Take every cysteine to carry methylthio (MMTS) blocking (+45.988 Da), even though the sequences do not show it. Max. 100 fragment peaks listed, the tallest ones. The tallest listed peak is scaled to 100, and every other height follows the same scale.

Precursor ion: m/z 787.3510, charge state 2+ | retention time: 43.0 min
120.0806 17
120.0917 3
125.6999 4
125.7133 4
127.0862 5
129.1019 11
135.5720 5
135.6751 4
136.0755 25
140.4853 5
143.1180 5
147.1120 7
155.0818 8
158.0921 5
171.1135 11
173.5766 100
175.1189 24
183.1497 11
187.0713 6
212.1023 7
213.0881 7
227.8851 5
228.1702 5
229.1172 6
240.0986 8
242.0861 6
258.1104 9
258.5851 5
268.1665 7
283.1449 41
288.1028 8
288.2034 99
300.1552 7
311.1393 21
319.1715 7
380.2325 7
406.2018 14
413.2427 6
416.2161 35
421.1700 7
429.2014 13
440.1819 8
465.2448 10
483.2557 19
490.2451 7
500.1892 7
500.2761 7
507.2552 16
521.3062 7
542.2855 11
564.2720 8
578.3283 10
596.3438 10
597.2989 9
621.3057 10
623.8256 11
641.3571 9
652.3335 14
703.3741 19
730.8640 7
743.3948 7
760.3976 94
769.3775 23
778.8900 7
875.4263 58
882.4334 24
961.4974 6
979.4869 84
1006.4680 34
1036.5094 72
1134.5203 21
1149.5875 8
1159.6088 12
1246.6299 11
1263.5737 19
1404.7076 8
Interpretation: FYEQMN(+0.98)GPVTSGSR, probability 99%
Share of listed intensity explained: 35% | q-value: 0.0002 | Protein match: Elongation factor 1-delta (Eef1d, P57776) | Residues: 25-38 | Taxon: Mus musculus | Precursor neutral mass: 1572.687 Da
Interpreted peaks: 120.0806 immonium F | 136.0755 immonium Y | 158.0921 y1-NH3 | 175.1189 y1 | 283.1449 a2 | 311.1393 b2 | 319.1715 y3 | 406.2018 y4 | 421.1700 internal YEQ | 429.2014 y9-H2O²⁺ | 440.1819 b3 | 507.2552 y5 | 703.3741 y7 | 760.3976 y8 | 875.4263 y9 | 1006.4680 y10 | 1134.5203 y11 | 1263.5737 y12

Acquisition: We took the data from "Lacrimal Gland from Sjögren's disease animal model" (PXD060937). The biological source of the sample is Mus musculus. Conditions of this sample: material: lacrimal gland; strain: BALB/c; health: healthy control; time: 38 weeks of age; extract: urea lysate, S-Trap tryptic digest. Proteins were cut into peptides with trypsin. Acquisition: HCD on Orbitrap Fusion ETD.